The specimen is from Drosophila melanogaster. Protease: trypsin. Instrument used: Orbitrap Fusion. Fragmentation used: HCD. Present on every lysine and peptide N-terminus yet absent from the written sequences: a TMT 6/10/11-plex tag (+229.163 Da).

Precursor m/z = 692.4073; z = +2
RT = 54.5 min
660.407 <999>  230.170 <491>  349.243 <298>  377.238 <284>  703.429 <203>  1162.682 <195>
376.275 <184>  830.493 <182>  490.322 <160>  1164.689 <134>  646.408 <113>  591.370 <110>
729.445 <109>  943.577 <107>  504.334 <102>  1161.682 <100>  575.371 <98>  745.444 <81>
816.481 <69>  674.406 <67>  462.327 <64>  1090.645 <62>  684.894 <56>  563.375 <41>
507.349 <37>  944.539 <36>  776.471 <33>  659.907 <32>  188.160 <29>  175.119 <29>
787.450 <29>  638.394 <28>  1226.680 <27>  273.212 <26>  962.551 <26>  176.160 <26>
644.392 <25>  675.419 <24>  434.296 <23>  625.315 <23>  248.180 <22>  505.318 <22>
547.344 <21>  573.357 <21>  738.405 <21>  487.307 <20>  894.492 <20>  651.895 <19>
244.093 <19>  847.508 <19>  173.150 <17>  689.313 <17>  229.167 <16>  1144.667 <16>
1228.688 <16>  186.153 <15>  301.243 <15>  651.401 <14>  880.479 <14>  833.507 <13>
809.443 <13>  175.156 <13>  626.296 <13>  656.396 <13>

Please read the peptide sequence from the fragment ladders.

Precursor at m/z 692.4073 and 2+, hence neutral mass 1382.800 Da.

From a start of water plus a proton (19.018), the y ions read from the C-terminal end:
y1 376.275: +357.257 = K(+229.16)
y2 504.334: +128.059 = Q
y3 575.371: +71.037 = A
y4 646.408: +71.037 = A
y6 894.492: +248.084 = a gap consistent with M(+15.99) + T
The whole peptide (MH+) lies 489.32 above the last y ion, matching a gap consistent with F + L/I, after taking off the terminal +229.16

b ions, from the N-terminus, starting at a proton (1.007):
b1 377.238: +376.231 = F with the terminal +229.16
b2 490.322: +113.084 = L/I
b3 591.370: +101.048 = T
b4 738.405: +147.035 = M(+15.99)
b5 809.443: +71.038 = A
b6 880.479: +71.036 = A
From the last b ion up to MH+ less water: 485.32 = a gap consistent with K(+229.16) + Q

FITM[Oxidation]AAQK, calculated mass 1382.800 Da, is the peptide that was matched. The masses do not tell L from I, so that choice is not read from the ladders.

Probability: 99%
Identified fragments: cleaved tag 230.170, a1 349.243, y1 376.275, b1 377.238, a2 462.327, y2-NH3 487.307, b2 490.322, y2 504.334, a3 563.375, b3-H2O 573.357, y3 575.371, b3 591.370, y4 646.408, p-CH4SO^2 660.407, b4-CH4SO 674.406, y5-CH4SO 729.445, b4 738.405, b5-CH4SO 745.444, b5 809.443, b6-CH4SO 816.481, y6-CH4SO 830.493, b6 880.479, y6 894.492, y7-CH4SO 943.577, b7-CH4SO 944.539